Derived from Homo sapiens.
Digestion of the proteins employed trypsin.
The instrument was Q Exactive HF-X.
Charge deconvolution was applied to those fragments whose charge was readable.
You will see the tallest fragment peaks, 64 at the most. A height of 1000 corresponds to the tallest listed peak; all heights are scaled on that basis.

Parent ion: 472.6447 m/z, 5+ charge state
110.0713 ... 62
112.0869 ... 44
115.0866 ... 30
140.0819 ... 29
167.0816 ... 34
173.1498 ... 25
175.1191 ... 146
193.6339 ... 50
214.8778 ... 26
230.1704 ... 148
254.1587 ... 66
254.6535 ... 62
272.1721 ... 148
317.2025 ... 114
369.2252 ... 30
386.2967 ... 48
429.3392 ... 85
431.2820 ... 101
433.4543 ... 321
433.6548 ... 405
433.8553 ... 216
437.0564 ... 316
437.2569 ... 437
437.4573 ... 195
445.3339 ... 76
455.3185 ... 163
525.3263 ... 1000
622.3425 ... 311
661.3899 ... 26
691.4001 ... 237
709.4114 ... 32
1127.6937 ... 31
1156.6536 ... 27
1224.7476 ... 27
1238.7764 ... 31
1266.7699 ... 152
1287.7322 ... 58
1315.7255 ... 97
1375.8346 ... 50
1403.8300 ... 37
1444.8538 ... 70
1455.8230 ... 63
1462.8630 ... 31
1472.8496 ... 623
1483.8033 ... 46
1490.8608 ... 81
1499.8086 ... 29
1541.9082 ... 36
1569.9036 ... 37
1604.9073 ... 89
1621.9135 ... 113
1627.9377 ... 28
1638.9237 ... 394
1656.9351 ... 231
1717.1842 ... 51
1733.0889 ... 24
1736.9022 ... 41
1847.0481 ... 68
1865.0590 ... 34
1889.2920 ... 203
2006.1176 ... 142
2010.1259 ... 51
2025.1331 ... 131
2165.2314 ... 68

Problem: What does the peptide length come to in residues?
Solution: It has 15 residues.

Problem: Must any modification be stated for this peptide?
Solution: Yes, the peptide has a TMT 6/10/11-plex tag on the N-terminus, a TMT 6/10/11-plex tag on K6, phosphorylation on S9 and phosphorylation on S11.

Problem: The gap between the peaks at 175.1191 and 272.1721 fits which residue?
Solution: The residue mass of proline (P) is 97.0528, which matches the gap of 97.0530.

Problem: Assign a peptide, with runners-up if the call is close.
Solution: {"[TMT6plex]-SPQPNK[TMT6plex]RHS[Phospho]PS[Phospho]PRPR": "confident, 99%"}

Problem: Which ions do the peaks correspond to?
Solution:
mz,ion
110.0713,imm. H
112.0869,imm. R-NH3
175.1191,y(1)
230.1704,whole tag
254.6535,y(4)-NH3++
272.1721,y(2)
317.2025,b(1)
525.3263,y(4)
622.3425,b(4)-NH3
691.4001,y(6)-H3PO4
1238.7764,a(7)
1266.7699,b(7)
1375.8346,a(8)
1403.8300,b(8)
1472.8496,b(9)-H3PO4
1569.9036,b(10)-H3PO4
1736.9022,b(11)-H3PO4

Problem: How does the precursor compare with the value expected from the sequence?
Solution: The m/z calculates to 472.6448, so the error is -0.2 ppm.

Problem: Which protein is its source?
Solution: Serine/arginine repetitive matrix protein 1 (SRRM1, Q8IYB3), residues 675 to 689.

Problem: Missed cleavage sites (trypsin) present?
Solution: 2, on the C-terminal side of K6 and R7.